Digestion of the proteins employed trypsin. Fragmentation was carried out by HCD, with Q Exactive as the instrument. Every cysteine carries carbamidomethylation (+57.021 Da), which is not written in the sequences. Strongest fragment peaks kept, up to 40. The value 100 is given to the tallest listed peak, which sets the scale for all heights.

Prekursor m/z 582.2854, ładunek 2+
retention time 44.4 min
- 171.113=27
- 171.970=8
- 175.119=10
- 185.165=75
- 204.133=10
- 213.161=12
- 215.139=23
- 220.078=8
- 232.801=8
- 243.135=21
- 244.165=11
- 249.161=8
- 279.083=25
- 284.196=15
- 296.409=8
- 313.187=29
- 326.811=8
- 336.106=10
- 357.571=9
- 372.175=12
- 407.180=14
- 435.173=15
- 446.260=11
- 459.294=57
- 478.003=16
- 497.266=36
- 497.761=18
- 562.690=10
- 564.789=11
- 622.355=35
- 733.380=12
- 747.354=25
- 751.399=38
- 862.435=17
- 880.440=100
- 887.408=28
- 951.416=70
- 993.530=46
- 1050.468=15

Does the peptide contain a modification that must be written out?
Yep: oxidation on M4.

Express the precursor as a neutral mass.
1162.556 Da, i.e. (m/z − 1.00728) × 2.

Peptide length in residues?
It contains 11 residues.

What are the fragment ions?
- 204.133: y2+
- 446.260: y4+
- 747.354: y7+
- 951.416: y9+
- 1050.468: y10+
- 213.161: b2+
- 887.408: y9-CH4SO+
- 185.165: a2+

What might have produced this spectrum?
LVGM(+15.99)GEDIEGK
Probability correct: 0.99
Probable second peptide in the scan: GLIEEYPSKK/2 at m/z 582.32, with b2+ 171.113, b3+ 284.196, y4+ 459.294, y5+ 622.355, y6+ 751.399, y7+ 880.440, y8+ 993.530